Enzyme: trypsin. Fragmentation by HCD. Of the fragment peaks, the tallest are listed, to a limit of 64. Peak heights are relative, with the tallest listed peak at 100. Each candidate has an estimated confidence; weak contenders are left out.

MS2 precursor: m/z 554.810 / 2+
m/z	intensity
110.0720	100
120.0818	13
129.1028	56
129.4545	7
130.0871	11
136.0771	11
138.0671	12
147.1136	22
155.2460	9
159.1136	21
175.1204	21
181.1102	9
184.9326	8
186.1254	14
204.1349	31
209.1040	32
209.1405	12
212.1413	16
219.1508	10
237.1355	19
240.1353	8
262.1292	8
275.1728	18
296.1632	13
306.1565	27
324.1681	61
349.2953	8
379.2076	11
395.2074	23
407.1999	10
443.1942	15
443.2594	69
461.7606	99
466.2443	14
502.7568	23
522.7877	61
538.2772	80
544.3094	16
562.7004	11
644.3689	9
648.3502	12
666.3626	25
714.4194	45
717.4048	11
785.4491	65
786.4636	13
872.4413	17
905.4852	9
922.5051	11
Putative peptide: SVHAAVTPAAGK
How sure: near certain, 99%
Backbone bonds with an ion: 9 of 11
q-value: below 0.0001
Observed mass: 1107.605 Da
Residues the ladder does not order: S1-V2, P8-A9
Annotation:
mz,ion
110.0720,Imm-H
461.7606,y10^2
443.2594,y5
785.4491,y9
324.1681,b3
129.1028,y1-18
714.4194,y8
209.1040,int HA
204.1349,y2
306.1565,b3-18
666.3626,b7
395.2074,b4
147.1136,y1
159.1136,a2
237.1355,int VH
275.1728,y3
544.3094,y6
186.1254,y2-18
466.2443,b5
648.3502,b7-18
209.1405,int VH-28
379.2076,int VHAA
922.5051,y10
130.0871,y1-17
905.4852,b10
181.1102,int HA-28
240.1353,int PAA